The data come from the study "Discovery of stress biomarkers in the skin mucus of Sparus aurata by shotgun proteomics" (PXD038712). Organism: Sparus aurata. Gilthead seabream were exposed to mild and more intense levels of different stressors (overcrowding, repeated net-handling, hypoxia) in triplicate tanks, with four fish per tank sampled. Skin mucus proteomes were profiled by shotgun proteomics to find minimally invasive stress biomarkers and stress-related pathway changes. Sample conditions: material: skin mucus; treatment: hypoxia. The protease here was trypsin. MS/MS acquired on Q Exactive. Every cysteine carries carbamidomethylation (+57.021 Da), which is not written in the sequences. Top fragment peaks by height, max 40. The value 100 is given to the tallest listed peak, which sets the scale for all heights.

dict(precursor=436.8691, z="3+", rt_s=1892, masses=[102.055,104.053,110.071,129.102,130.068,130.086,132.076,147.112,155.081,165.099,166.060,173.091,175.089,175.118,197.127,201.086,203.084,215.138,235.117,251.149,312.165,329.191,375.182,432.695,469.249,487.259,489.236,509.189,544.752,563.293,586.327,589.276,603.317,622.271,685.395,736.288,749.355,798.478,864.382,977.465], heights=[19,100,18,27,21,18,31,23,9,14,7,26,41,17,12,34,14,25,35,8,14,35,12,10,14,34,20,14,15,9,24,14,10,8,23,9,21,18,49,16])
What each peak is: 147.112 is y1, 563.293 is y4, 749.355 is y6, 375.182 is y6++, 864.382 is y7, 432.695 is y7++, 977.465 is y8, 489.236 is y8++, 589.276 is y10++, 203.084 is b2, 129.102 is y1-H2O, 130.086 is y1-NH3, 130.068 is y2-NH3++, 544.752 is y9-H2O++, 175.089 is a2, 173.091 is internal-AE-CO, 201.086 is internal-AE, 102.055 is immonium E, 104.053 is immonium M
Assignment: MAEIDADRMEK
P(correct): 0.99
Chemical formula: C52H89N15O20S2
Monoisotopic mass: 1307.5850 Da
Mass error: +0.4 ppm
Intensity explained: 56%
From protein: Lysozyme g (LOC115585860, A0A671VMJ6)
Residues: 70-80
Observed mass: 1307.585 Da
Order not shown by the fragments: A6-D7, R8-E10